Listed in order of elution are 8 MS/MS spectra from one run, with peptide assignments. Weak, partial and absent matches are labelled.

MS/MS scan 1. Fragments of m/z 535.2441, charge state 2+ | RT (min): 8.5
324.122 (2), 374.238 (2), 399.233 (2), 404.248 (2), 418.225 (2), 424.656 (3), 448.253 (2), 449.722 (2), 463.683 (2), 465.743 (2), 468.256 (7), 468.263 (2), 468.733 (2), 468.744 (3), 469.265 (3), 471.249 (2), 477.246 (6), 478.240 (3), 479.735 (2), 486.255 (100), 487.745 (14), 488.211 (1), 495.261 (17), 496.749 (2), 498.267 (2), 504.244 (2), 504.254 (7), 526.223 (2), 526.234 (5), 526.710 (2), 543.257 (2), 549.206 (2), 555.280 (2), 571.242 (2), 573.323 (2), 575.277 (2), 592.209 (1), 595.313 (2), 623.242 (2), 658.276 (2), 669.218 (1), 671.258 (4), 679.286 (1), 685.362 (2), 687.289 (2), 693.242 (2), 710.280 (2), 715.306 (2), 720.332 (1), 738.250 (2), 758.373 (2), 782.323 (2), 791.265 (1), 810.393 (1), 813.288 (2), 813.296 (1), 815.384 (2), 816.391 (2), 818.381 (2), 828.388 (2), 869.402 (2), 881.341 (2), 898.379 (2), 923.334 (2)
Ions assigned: y6 at 504.254, y7 +S(+79.97) at 671.258, b3 +RLE at 399.233, b6 +S(+79.97)SG at 710.280, b4-H3PO4 at 468.256, b4-NH3 at 549.206, b5-H3PO4 at 555.280, p-H3PO4 2+ at 486.255, p-H2O 2+ at 526.234
Proposed sequence: RLES(+79.97)SGAGGR
Confidence: 90%
Lower-ranked matches: none close
Molecular formula: C38H69N16O18P; Measured neutral mass: 1068.474 Da

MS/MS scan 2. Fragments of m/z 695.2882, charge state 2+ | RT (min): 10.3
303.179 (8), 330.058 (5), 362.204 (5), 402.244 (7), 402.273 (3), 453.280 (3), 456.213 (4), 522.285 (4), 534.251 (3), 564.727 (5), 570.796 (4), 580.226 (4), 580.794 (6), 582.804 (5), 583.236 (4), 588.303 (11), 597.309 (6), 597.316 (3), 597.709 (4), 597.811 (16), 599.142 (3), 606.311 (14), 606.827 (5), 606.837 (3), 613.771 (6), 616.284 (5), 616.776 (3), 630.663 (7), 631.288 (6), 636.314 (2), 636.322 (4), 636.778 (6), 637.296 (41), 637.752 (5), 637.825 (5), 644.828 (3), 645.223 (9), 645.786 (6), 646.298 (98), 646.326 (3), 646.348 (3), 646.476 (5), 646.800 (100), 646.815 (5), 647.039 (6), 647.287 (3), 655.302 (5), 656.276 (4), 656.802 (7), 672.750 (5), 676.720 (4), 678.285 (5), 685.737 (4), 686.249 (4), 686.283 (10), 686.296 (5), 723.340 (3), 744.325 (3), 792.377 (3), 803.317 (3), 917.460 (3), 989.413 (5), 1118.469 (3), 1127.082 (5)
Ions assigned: y3 +GAR at 303.179, y4 +V at 402.244, y6 +S(+79.97)S at 656.276, y10 2+ at 583.236, y10-H3PO4 2+ at 534.251, b6-H3PO4 at 636.322, b7-H3PO4 at 803.317, b9-H3PO4 at 989.413, p-H3PO4 2+ at 646.298, p-H2O 2+ at 686.283
Proposed sequence: SHRS(+79.97)SVS(+79.97)SVGAR
Confidence: 20%
Lower-ranked matches: SHRS(+79.97)SVSS(+79.97)VGAR, probability 20%; SHRSS(+79.97)VSS(+79.97)VGAR, probability 15%; SHRSS(+79.97)VS(+79.97)SVGAR, probability 15%
Measured neutral mass: 1388.562 Da

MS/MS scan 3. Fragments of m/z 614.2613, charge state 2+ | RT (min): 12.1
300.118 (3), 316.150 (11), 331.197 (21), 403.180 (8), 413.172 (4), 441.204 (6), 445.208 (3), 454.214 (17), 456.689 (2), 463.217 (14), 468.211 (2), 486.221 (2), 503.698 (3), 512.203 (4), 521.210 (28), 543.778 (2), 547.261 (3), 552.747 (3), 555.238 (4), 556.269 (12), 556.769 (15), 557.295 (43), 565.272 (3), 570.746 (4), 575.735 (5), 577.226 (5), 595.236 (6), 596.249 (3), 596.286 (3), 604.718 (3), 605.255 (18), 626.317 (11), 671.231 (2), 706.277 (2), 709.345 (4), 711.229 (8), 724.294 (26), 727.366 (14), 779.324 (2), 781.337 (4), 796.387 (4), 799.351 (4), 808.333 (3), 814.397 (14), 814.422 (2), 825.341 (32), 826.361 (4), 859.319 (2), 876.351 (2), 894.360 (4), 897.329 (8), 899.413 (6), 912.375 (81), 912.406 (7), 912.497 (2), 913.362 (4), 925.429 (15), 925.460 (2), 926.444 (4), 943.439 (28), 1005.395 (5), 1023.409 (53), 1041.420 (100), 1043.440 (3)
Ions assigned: y3 +PSK at 331.197, y5 +PE at 557.295, y6 +S(+79.97) at 724.294, y7 +T at 825.341, y7 2+ at 413.172, y8 +S at 912.375, y8 2+ at 456.689, y9 +E at 1041.420, y9 2+ at 521.210, y10 2+ +V at 570.746, b3 +SVE at 316.150, b4 +S at 403.180, b6 +TS(+79.97) at 671.231, b8 +PE at 897.329, y6-H3PO4 at 626.317, y6-H2O at 706.277, y7-H3PO4 at 727.366, y8-H3PO4 at 814.397, y8-H2O at 894.360, y9-H3PO4 at 943.439, y9-H2O at 1023.409, y9-H2O 2+ at 512.203, b5-H2O at 486.221, b8-H3PO4 at 799.351, p-H3PO4 2+ at 565.272, p-H2O 2+ at 605.255
Proposed sequence: SVESTS(+79.97)PEPSK
Confidence: 99%
Lower-ranked matches: none close
Molecular formula: C47H79N12O24P; Measured neutral mass: 1226.508 Da

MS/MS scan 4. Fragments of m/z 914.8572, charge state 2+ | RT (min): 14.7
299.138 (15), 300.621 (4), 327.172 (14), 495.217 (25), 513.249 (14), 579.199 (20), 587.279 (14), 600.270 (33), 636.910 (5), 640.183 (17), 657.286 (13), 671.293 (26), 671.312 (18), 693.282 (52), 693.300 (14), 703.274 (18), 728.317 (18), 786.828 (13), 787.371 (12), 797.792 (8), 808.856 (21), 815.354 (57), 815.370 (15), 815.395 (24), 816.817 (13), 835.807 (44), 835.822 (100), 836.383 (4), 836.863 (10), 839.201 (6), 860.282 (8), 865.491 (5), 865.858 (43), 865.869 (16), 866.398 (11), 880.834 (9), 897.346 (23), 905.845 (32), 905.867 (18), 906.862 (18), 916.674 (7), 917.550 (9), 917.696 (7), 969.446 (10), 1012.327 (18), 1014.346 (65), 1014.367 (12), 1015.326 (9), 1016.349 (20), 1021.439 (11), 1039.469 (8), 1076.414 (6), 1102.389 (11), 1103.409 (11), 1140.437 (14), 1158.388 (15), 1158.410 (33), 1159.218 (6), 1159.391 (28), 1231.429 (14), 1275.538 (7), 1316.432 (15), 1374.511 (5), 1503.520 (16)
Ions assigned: y5 at 693.282, y6 +S(+79.97) at 860.282, y8 +PG at 1014.346, y10 +GS at 1158.410, y16 2+ at 835.822, b4 at 327.172, b7 +EGS at 600.270, b8 +A at 671.293, b9 +G at 728.317, b10 +S at 815.354, b12 +PG at 969.446, y4-NH3 at 579.199, y13-H3PO4 at 1275.538, y16-H3PO4 2+ at 786.828, b6-H2O at 495.217, p-H3PO4 2+ at 865.869, p-H2O 2+ at 905.845, internal-GSPG at 299.138
Proposed sequence: ASPAEGSAGSPGS(+79.97)PTC(+57.02)C(+57.02)R
Confidence: 99%
Lower-ranked matches: none close
Molecular formula: C67H110N23O31PS2; Measured neutral mass: 1827.700 Da

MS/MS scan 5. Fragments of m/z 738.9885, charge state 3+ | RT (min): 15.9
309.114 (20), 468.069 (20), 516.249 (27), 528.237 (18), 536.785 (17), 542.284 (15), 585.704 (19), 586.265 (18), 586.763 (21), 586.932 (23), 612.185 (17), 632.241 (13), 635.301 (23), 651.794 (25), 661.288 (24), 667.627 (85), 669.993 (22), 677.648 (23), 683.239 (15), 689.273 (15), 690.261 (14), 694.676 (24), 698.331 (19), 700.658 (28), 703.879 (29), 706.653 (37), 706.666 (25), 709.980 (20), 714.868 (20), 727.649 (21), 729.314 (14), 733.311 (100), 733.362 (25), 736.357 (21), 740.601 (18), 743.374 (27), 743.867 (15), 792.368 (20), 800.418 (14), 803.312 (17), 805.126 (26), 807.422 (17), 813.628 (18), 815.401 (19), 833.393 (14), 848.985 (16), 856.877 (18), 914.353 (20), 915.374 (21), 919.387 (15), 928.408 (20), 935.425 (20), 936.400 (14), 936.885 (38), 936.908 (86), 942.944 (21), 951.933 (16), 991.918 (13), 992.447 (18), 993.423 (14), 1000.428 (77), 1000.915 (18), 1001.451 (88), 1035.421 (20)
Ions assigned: y14 2+ at 792.368, y16 2+ +C(+57.02)Q at 936.400, y17 2+ +Q at 1000.428, y18 3+ +Q at 709.980, b5 at 632.241, b6 +G at 689.273, b7 +N at 803.312, b11 2+ at 651.794, y8-H3PO4 at 815.401, y13-H3PO4 2+ at 714.868, y14-H3PO4 2+ at 743.374, y17-NH3 2+ at 991.918, b8-H2O at 914.353, p-NH3 3+ at 733.311
Proposed sequence: SQQC(+57.02)QGNELTRPSAS(+79.97)SQEK
Confidence: 40%
Lower-ranked matches: SQQC(+57.02)QGNELTRPSASS(+79.97)QEK, probability 25%; SQQC(+57.02)QGNELTRPS(+79.97)ASSQEK, probability 15%; SQQC(+57.02)QGNELT(+79.97)RPSASSQEK, probability 10%
Measured neutral mass: 2213.944 Da

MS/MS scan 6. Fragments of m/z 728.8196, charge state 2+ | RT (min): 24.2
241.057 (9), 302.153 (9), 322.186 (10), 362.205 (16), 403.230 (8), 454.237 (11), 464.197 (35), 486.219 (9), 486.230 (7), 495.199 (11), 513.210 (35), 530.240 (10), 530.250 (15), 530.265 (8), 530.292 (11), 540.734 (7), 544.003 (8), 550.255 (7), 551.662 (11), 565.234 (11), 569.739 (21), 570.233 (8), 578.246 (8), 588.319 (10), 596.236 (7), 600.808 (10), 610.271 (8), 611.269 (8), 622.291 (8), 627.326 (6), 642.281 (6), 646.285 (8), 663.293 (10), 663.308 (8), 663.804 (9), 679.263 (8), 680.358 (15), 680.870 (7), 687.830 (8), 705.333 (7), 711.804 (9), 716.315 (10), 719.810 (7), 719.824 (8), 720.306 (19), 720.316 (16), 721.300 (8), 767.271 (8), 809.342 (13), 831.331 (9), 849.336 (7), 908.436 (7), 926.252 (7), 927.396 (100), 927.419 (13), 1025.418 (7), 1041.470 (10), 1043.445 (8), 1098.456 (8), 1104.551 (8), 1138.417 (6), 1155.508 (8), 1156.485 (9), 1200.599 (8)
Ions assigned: y4 at 362.205, y6 +PA at 530.292, y9 +PY(+79.97)G at 927.396, y9 2+ at 464.197, y11 +GN at 1098.456, y12 2+ +G at 578.246, y14 2+ +GL at 663.293, b3 +MGL at 302.153, b6 +GGN at 530.240, y11-H2O 2+ at 540.734, y12-NH3 2+ at 569.739, b6-NH3 at 513.210, b7-NH3 at 610.271, p-H2O 2+ at 719.810, p-NH3 2+ at 720.306
Proposed sequence: MGLGGNPY(+79.97)GPAGTGK
Confidence: 90%
Lower-ranked matches: none close
Molecular formula: C59H94N17O22PS; Measured neutral mass: 1455.625 Da

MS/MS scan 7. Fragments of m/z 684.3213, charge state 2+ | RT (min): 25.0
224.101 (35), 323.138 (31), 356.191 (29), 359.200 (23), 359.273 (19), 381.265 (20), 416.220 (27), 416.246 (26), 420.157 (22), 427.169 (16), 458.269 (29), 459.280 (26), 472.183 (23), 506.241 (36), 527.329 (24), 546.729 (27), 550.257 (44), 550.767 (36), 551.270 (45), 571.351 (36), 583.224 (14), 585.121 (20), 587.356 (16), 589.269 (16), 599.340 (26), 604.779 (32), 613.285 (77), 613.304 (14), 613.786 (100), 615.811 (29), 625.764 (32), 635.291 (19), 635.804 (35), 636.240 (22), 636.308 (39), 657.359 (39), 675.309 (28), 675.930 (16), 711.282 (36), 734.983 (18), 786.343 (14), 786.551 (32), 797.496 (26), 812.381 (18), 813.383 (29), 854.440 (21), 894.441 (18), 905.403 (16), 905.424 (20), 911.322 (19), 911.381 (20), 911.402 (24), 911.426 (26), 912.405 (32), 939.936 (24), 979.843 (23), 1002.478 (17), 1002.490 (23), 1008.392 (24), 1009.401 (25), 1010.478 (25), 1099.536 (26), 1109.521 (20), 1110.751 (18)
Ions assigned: y4 at 416.220, y5 +S(+79.97) at 583.224, y6 +Q at 711.282, y8 +SL at 911.402, y9 +V at 1010.478, y10 +V at 1109.521, b7 at 657.359, y6-H3PO4 at 613.304, b9-H3PO4 at 854.440, p-H2O 2+ at 675.309
Proposed sequence: NGSVVSLQS(+79.97)PGSR
Confidence: 90%
Lower-ranked matches: none close
Molecular formula: C52H91N18O23P; Measured neutral mass: 1366.628 Da

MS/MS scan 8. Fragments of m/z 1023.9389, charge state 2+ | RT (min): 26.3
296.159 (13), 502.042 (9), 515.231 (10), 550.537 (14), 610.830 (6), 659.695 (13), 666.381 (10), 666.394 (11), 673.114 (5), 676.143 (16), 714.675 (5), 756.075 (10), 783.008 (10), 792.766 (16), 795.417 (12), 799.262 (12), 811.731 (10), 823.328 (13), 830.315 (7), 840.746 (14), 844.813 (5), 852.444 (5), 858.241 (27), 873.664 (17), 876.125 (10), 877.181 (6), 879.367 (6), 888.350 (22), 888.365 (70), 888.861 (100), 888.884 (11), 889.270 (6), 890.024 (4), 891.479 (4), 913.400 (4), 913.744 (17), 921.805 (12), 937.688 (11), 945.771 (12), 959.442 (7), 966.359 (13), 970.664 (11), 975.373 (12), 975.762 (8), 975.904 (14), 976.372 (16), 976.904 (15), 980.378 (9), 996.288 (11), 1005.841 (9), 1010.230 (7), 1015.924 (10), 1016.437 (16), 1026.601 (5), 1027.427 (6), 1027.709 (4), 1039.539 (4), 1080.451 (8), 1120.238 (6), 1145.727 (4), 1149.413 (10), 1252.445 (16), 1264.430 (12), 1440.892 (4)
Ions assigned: y11 at 1252.445, y16 2+ at 888.365, b7 at 666.381, b8 +E at 795.417, b9 +G at 852.444, y16 2+ isotope at 888.861
Proposed sequence: TAVPPLSEGDGY(+79.97)SSENTSR
Confidence: 20%
Lower-ranked matches: TAVPPLSEGDGYSS(+79.97)ENTSR, probability 15%; TAVPPLSEGDGYSSENTS(+79.97)R, probability 10%; TAVPPLSEGDGYS(+79.97)SENTSR, probability 10%
Measured neutral mass: 2045.863 Da

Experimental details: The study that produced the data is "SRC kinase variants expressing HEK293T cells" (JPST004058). Source species: Homo sapiens. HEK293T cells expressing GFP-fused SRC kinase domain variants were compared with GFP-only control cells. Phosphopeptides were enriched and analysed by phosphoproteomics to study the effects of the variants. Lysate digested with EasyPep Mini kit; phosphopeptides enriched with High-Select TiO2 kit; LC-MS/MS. Conditions of this sample: strain: HEK293T; material: cell lysate; extract: TiO2 phosphopeptide enrichment. Protease: trypsin.